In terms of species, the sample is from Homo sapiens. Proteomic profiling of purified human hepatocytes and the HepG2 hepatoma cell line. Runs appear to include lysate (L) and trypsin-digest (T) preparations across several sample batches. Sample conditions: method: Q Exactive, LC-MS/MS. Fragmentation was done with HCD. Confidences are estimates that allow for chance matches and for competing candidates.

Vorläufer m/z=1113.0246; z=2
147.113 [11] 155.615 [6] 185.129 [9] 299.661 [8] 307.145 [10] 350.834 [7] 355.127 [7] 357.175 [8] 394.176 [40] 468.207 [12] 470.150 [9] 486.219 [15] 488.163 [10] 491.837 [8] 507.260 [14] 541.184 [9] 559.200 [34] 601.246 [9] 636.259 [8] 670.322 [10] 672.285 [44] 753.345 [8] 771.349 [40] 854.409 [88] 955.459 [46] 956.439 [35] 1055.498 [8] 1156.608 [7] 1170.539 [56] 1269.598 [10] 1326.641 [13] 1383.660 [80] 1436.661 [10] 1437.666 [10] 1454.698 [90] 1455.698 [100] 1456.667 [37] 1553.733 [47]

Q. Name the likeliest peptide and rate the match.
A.
#1 ADEGDALVAGGVSQTPSYLSC(+57.02)K (0.99)

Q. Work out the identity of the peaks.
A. 147.11 is y1, 185.13 is int AL, 307.15 is y2, 355.13 is b4-H2O, 357.18 is int GDAL, 394.18 is y3, 470.15 is b5-H2O, 488.16 is b5, 507.26 is y4, 541.18 is b6-H2O, 559.20 is b6, 670.32 is y5, 672.29 is b7, 753.35 is b8-H2O, 771.35 is b8, 854.41 is y7, 955.46 is y8, 956.44 is b11, 1055.50 is b12, 1170.54 is y10, 1326.64 is y12, 1383.66 is y13, 1437.67 is y14-NH3, 1454.70 is y14, 1455.70 is y14 isotope

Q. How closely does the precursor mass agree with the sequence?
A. Taking 1113.0232 as the calculated m/z, the error equals +1.3 ppm.

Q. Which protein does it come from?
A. Betaine--homocysteine S-methyltransferase 1 (BHMT, Q93088), residues 111 to 132.

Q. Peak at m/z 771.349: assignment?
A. Peak at m/z 771.349, assigned b8: the first 8 residues (ADEGDALV), charge 1+.

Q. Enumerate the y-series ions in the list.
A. y1, y2, y3, y4, y5, y7, y8, y10, y12, y13 and y14.